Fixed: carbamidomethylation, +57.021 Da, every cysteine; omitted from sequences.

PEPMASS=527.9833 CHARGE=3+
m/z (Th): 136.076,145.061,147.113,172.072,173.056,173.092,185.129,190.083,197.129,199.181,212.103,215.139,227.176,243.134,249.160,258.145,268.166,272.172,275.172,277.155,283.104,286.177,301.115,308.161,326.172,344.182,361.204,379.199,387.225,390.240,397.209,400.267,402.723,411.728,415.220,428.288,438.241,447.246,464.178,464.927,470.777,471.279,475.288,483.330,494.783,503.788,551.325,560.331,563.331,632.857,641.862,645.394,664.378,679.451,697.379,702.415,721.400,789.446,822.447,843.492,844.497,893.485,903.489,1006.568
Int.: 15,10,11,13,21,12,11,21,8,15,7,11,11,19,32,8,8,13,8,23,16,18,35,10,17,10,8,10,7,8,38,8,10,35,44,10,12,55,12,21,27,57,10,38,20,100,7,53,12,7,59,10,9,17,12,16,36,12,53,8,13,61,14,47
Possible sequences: {"KLGALPVNSGGLTVQK": "strong, 90%"}
Elemental formula: C70H124N20O21; Precursor mass error: +1.9 ppm; Share of listed intensity explained: 12%
Peaks accounted for: 147.113 -> y1+, 275.172 -> y2+, 475.288 -> y4+, 645.394 -> y6+, 702.415 -> y7+, 789.446 -> y8+, 903.489 -> y9+, 483.330 -> b5+, 679.451 -> b7+, 258.145 -> y2-NH3+, 286.177 -> y5-NH3++
Further peaks fit a co-eluting peptide: DGQYILATGTYKPR, charge 3, m/z 528.28; its peaks: 173.056 -> b2+, 272.172 -> y2+, 301.115 -> b3+, 400.267 -> y3+, 464.178 -> b4+, 563.331 -> y4+, 664.378 -> y5+, 721.400 -> y6+, 822.447 -> y7+, 893.485 -> y8+, 1006.568 -> y9+

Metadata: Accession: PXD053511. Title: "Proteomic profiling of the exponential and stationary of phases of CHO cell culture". organism=Cricetulus griseus. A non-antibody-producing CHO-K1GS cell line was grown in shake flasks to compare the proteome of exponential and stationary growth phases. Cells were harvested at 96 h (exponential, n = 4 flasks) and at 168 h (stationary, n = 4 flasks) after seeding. Recorded for this sample: strain: CHO-K1GS (non-antibody producing); material: cell pellet; medium: CD FortiCHO with 4 mM L-glutamine; treatment: cycloheximide before harvest; dose: 100 µg/ml for 5 min; time: 96 h (exponential phase). The digestion used trypsin. MS instrument: Orbitrap Eclipse | fragmentation: HCD.